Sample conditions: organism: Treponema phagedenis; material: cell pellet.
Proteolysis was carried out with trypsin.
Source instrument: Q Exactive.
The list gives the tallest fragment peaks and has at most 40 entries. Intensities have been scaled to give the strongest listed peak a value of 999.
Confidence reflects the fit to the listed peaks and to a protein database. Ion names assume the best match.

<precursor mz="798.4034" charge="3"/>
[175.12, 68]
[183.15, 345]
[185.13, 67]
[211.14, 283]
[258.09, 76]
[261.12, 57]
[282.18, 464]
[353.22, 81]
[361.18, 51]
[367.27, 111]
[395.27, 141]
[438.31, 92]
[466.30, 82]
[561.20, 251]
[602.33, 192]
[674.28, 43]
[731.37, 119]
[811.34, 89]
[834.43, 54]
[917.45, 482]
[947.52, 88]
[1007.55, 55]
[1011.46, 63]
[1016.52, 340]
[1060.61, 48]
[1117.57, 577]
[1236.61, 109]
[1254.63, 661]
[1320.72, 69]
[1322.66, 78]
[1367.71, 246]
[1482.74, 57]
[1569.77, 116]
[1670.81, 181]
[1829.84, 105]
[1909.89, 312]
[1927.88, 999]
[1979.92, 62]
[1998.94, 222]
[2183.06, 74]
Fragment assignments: 175.12 [y1 +R], 361.18 [y3 +GE], 602.33 [y6 +GAI], 731.37 [y7 +E], 917.45 [y8 +W], 1016.52 [y9 +V], 1117.57 [y10 +T], 1254.63 [y11 +H], 1367.71 [y12 +I], 1482.74 [y13 +D], 1569.77 [y14 +S], 1670.81 [y15 +T], 1927.88 [y17 +PC(cam)], 1998.94 [y18 +A], 2183.06 [y20 +AL], 211.14 [b2 +PL], 282.18 [b3 +A], 395.27 [b4 +L], 466.30 [b5 +A], 1236.61 [y11-18], 1909.89 [y17-18], 183.15 [a2], 367.27 [a4], 438.31 [a5], 185.13 [internal LA], 258.09 [internal PC(cam)], 353.22 [internal ALAP], 561.20 [internal PC(cam)TSD], 674.28 [internal PC(cam)TSDI]
Sequence: PLALAPC(cam)TSDIHTVWEGAIGER
Est. probability: 99%
Theoretical neutral mass: 2392.1845 Da | Explained intensity: 90% | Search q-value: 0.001 | Order not shown by the fragments: P1-L2, P6-C7, G17-I19, G20-E21